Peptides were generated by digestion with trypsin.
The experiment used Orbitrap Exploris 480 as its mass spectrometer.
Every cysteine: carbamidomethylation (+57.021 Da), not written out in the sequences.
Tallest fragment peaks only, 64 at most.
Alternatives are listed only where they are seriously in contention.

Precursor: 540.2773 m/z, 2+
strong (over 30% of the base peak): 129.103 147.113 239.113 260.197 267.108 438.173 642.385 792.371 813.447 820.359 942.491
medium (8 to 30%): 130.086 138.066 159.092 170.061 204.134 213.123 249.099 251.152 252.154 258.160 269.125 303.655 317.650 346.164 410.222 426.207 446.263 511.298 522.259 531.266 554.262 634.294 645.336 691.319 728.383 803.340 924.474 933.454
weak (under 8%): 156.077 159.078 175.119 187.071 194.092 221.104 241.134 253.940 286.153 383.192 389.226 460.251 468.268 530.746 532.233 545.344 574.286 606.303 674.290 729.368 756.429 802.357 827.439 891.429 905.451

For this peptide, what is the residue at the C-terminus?
Lysine, symbol K.

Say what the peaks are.
147.113 (y_1) | 260.197 (y_2) | 446.263 (y_4) | 642.385 (y_6) | 756.429 (y_7) | 813.447 (y_8) | 942.491 (y_9) | 267.108 (b_2) | 438.173 (b_4) | 634.294 (b_6) | 317.650 (b_6^2) | 691.319 (b_7) | 346.164 (b_7^2) | 820.359 (b_8) | 933.454 (b_9) | 129.103 (y_1-H2O) | 130.086 (y_1-NH3) | 924.474 (y_9-H2O) | 249.099 (b_2-H2O) | 674.290 (b_7-NH3) | 802.357 (b_8-H2O) | 803.340 (b_8-NH3) | 239.113 (a_2) | 606.303 (a_6) | 905.451 (a_9) | 531.266 (precursor-H2O^2) | 159.078 (internal-EG-CO) | 187.071 (internal-EG) | 269.125 (internal-GNP) | 383.192 (internal-PVGE)

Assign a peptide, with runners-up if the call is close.
HEGNPVGEIK (0.99)